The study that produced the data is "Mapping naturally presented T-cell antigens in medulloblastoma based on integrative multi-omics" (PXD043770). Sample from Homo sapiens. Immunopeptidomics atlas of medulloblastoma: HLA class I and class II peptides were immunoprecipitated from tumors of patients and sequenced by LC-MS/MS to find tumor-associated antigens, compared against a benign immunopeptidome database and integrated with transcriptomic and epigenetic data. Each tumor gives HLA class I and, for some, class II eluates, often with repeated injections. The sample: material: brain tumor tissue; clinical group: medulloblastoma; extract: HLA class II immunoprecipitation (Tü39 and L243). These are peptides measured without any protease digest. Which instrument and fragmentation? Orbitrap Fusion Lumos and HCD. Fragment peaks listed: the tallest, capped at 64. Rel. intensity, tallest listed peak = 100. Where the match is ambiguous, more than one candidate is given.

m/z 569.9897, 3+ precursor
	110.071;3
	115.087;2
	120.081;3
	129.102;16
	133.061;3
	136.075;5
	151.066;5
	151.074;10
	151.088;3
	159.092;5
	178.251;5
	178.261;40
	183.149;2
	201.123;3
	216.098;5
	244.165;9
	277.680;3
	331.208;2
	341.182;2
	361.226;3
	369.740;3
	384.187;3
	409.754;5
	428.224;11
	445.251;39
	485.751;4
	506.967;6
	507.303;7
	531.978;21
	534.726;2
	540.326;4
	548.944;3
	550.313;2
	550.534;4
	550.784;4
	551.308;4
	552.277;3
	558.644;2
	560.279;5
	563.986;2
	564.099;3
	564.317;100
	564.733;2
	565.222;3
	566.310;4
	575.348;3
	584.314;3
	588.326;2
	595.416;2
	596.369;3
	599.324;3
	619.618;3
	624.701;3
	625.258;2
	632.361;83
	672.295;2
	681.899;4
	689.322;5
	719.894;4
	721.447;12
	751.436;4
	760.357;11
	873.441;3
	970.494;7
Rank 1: LRQRLAPLAEDVRGN - 99%
Modified residues: none | Chemical formula: C72H126N26O22 | Calculated monoisotopic mass: 1706.9540 Da | Share of listed intensity explained: 59% | Bond coverage: 10 of 14 | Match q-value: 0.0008 | Source protein: Apolipoprotein A-IV (APOA4, P06727) | Taxon: Homo sapiens | Observed mass: 1706.947 Da | Residues the ladder does not order: L1-R2, Q3-R4, L5-A6, R13-G14
Peak assignments: {"133.061": "y1", "277.680": "b4++", "361.226": "b6-NH3++", "369.740": "b6++", "409.754": "b7-NH3++", "428.224": "y4-NH3", "445.251": "y4", "485.751": "y9++", "560.279": "y5", "563.986": "p-H2O+++", "564.317": "p-NH3+++", "632.361": "b11++", "672.295": "y6-NH3", "681.899": "b12++", "689.322": "y6", "719.894": "y13++", "721.447": "b6-NH3", "751.436": "b13-NH3++", "760.357": "y7", "873.441": "y8", "970.494": "y9"}